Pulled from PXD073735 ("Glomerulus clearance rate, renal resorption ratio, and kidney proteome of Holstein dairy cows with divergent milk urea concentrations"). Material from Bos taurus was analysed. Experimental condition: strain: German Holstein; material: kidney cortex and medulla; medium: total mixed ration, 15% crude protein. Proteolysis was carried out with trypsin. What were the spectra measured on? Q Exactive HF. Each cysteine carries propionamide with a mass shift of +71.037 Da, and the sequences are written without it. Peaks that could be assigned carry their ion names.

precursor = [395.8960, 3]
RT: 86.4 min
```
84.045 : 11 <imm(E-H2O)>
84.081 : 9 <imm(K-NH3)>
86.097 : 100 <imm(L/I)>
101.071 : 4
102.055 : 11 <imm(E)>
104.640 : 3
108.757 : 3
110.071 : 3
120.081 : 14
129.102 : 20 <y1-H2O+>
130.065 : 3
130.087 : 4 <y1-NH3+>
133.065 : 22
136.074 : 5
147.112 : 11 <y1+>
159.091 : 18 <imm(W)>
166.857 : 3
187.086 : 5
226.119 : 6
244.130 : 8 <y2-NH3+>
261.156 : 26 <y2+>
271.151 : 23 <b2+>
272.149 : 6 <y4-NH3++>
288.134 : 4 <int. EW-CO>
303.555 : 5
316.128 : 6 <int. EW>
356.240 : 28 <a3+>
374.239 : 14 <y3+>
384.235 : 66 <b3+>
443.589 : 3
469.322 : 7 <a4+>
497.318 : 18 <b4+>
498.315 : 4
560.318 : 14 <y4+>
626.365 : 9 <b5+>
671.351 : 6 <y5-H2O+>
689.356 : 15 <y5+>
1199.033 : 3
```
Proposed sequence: RNLLEWLNK
Assignment confidence: very strong
Other contenders: none found
PTMs: none; Calculated monoisotopic mass: 1184.6666 Da; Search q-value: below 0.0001; Protein match: Carboxymethylenebutenolidase homolog (CMBL, A0AAA9S4I6); Measured neutral mass: 1184.666 Da